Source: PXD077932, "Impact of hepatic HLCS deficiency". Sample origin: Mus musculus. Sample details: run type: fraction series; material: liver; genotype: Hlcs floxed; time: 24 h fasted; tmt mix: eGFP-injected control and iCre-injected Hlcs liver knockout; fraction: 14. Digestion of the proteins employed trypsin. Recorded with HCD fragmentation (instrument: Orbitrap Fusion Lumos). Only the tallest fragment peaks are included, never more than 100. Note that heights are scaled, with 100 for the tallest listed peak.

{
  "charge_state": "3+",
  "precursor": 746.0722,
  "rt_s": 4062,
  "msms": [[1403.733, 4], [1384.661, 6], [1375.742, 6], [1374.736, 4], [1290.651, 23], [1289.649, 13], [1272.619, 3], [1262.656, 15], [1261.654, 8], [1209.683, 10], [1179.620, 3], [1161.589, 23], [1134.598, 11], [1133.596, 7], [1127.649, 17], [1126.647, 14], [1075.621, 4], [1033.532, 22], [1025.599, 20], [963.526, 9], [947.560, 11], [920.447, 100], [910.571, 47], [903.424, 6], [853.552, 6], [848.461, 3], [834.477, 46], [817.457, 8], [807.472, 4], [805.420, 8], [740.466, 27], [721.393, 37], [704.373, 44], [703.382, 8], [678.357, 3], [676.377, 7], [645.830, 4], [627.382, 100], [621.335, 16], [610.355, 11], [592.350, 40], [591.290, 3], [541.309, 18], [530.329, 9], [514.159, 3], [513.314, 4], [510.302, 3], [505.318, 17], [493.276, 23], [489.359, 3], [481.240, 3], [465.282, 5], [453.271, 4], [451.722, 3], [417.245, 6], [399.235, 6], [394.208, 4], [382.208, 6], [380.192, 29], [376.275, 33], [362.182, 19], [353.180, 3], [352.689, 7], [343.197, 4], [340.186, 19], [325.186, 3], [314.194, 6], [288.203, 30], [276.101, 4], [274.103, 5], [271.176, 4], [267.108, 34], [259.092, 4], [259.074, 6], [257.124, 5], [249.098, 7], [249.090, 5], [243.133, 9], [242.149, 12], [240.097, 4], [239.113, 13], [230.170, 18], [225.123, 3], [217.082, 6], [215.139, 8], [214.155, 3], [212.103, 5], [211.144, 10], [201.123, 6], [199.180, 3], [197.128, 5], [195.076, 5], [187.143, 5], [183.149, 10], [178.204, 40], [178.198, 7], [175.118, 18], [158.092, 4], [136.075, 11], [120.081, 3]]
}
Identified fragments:
y1 +K(tmt): 376.275
y2 +E: 505.318
y3 +S: 592.350
y4 +E: 721.393
y5 +L: 834.477
y6 +I: 947.560
y7 +Q: 1075.621
y12²⁺: 848.461
b3 +RLE: 399.235
b5 +AA: 541.309
b6 +Y: 704.373
b6²⁺: 352.689
b7 +T: 805.420
b8 +D: 920.447
b9 +L: 1033.532
b10 +Q: 1161.589
b11 +Q: 1289.649
y4-H2O: 703.382
y5-NH3: 817.457
y6-H2O²⁺: 465.282
b3-NH3: 382.208
b7-H2O²⁺: 394.208
b8-NH3: 903.424
b8-H2O²⁺: 451.722
b11-NH3: 1272.619
a5: 513.314
a6: 676.377
a10: 1133.596
a11: 1261.654
Y immonium: 136.075
tag ion: 230.170
Sequences that fit:
#1 RLEAAYTDLQQILESEK(tmt) (very strong, 99%)
Modifications: a TMT 6/10/11-plex tag on K17; Molecular formula: C95[13C]4H163N24[15N]O33; Error: -0.1 ppm; Matched intensity: 40%; Bond coverage: 13 of 16; Source protein: Tubulin-specific chaperone A (Tbca, P48428); Organism: Mus musculus; Stretches of unproven order: R1-E3